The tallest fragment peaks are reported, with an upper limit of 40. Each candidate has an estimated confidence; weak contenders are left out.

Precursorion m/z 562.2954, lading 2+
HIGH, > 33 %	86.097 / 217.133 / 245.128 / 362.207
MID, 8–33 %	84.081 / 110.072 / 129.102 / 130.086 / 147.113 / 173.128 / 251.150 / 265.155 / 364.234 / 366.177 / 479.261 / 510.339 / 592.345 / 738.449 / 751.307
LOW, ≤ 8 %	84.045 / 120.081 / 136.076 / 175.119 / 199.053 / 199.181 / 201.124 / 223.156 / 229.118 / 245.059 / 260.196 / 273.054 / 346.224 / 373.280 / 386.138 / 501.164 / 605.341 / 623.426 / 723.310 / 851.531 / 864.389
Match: C[+39.9949]EIDLHLIK
Estimated probability: 0.75
Alternative assignments: none in contention
Explained peaks: {"y1": 147.113, "y2": 260.196, "y3": 373.280, "y4": 510.339, "y5": 623.426, "y6": 738.449, "y7": 851.531, "b2": 273.054, "b3": 386.138, "b4": 501.164, "b6": 751.307, "b7": 864.389, "y1-H2O": 129.102, "y1-NH3": 130.086, "a2": 245.059, "a6": 723.310, "ID-CO internal": 201.124, "LH-CO internal": 223.156, "ID internal": 229.118, "LH internal": 251.150, "LHL internal": 364.234, "DLH internal": 366.177, "IDLH internal": 479.261, "imm(E-H2O)": 84.045, "imm(K-NH3)": 84.081, "imm(L/I)": 86.097, "imm(H)": 110.072}

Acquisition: Sample organism: Schistosoma mansoni. Conditions of this sample: material: esophageal fragment; time: adult, 45 days after mouse infection. The sample was digested using trypsin.